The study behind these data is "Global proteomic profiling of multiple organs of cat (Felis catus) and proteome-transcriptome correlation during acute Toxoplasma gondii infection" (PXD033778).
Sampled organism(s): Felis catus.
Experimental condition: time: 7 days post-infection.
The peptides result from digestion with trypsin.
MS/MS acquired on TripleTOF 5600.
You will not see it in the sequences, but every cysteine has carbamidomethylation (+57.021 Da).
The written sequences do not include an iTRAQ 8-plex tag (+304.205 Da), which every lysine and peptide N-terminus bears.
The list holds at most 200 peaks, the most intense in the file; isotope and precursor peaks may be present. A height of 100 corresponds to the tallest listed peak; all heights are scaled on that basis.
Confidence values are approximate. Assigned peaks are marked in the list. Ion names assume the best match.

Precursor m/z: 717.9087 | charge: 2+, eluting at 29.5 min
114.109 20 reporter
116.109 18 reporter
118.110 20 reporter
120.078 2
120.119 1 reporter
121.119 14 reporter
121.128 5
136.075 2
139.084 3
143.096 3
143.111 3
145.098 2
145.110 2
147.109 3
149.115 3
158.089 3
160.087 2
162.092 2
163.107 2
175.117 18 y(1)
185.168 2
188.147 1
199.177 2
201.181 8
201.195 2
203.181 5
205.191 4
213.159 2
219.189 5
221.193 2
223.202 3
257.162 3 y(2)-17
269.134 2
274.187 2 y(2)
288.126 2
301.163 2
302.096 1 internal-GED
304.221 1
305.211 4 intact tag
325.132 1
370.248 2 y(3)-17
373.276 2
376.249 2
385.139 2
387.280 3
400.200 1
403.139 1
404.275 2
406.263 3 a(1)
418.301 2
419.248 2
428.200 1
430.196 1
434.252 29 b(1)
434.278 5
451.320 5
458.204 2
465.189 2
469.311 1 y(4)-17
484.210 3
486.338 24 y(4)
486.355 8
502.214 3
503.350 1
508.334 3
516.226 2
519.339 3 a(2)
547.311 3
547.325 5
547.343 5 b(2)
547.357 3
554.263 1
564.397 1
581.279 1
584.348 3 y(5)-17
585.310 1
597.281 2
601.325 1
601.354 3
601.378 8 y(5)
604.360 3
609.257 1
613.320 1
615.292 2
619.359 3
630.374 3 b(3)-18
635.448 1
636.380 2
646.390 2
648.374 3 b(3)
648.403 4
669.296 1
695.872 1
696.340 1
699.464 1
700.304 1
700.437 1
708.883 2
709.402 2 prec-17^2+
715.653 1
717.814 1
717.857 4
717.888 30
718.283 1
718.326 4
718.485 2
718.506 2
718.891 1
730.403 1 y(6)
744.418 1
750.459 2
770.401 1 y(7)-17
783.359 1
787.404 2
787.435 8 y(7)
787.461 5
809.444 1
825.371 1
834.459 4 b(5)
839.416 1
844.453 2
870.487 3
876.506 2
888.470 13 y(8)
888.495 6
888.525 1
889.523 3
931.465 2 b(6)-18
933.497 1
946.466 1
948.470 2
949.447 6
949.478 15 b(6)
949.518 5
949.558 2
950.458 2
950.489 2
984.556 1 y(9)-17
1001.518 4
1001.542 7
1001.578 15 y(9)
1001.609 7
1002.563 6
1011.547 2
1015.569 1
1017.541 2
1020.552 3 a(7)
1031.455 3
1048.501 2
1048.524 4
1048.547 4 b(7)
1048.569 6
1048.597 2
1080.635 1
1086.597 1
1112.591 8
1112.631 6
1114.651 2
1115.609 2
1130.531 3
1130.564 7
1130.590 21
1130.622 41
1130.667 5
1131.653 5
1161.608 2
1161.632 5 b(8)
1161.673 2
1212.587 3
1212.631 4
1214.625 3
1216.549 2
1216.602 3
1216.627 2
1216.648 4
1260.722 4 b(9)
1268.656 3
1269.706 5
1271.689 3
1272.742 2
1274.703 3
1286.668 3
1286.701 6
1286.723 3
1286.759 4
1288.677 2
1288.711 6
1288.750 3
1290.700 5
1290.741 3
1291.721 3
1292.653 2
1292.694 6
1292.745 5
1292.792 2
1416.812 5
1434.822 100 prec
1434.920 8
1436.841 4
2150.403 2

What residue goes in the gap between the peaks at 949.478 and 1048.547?
The interval measures 99.069 and matches valine (V), residue mass 99.068.

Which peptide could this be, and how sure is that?
ELTGEDVLVR (prob. 99%)

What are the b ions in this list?
b1, b2, b3, b5, b6, b7, b8 and b9.